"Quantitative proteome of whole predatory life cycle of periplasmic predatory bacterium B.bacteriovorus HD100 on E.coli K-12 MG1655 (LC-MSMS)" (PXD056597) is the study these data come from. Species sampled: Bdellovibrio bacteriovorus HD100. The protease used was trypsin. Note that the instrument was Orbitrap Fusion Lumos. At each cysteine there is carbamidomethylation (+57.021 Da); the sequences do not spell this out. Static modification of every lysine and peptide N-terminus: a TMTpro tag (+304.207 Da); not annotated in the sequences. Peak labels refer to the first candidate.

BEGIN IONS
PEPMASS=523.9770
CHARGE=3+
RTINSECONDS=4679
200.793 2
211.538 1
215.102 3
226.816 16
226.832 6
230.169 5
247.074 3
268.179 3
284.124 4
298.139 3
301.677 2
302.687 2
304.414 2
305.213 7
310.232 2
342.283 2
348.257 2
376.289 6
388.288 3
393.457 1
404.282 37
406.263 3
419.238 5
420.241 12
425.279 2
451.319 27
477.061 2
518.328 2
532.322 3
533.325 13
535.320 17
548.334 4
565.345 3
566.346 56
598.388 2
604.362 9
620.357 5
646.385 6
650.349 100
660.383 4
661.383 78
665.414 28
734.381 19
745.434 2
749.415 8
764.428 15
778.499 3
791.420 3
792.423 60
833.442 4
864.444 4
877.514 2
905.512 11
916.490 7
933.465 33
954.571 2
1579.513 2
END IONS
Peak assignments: 451.319 -> y1 +K, 566.346 -> y2 +D, 665.414 -> y3 +V, 778.499 -> y4 +L, 420.241 -> b1 +D, 533.325 -> b2 +L, 604.362 -> b3 +A, 661.383 -> b4 +G, 792.423 -> b5 +M, 905.512 -> b6 +L, 548.334 -> y2-H2O, 764.428 -> a5, 877.514 -> a6, 215.102 -> int VD, 305.213 -> cleaved tag
Top candidate: DLAGMLVDK
P(correct): 99%
PTMs: only the fixed ones; Elemental formula: C57[13C]14H122N12[15N]4O20S; Calculated mass: 1568.9093 Da; Explained intensity: 49%; Cleavages seen: 8 of 8; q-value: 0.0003